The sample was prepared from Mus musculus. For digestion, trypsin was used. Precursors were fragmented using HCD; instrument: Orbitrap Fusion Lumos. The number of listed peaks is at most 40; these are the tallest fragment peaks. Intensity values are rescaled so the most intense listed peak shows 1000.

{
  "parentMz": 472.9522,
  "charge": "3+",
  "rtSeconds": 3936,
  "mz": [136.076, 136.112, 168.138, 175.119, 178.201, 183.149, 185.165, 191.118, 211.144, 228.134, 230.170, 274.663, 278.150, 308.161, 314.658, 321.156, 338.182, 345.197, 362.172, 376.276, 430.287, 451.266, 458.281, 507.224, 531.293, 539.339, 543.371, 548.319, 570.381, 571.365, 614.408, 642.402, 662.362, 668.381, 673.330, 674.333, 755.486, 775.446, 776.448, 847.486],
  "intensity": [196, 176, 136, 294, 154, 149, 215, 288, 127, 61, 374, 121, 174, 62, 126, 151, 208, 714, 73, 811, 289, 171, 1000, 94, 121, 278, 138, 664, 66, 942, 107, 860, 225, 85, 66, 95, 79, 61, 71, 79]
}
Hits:
1) [+229.1629]-DIIALNPLYR, probability 99%
Mass error: +0.6 ppm
Explained intensity: 70%
Source protein: Lon protease homolog, mitochondrial (Lonp1, Q8CGK3)
Protein's organism: Mus musculus
Precursor neutral mass: 1415.835 Da
Residues whose order the peaks leave open: none
Annotation: 136.076 = Imm-Y, 175.119 = y1, 183.149 = int(PL-CO), 211.144 = int(PL), 228.134 = int(LN), 230.170 = whole tag, 274.663 = y4++, 321.156 = y2-NH3, 338.182 = y2, 345.197 = b1, 430.287 = a2, 451.266 = y3, 458.281 = b2, 531.293 = y4-NH3, 543.371 = a3, 548.319 = y4, 571.365 = b3, 614.408 = a4, 642.402 = b4, 662.362 = y5, 755.486 = b5, 775.446 = y6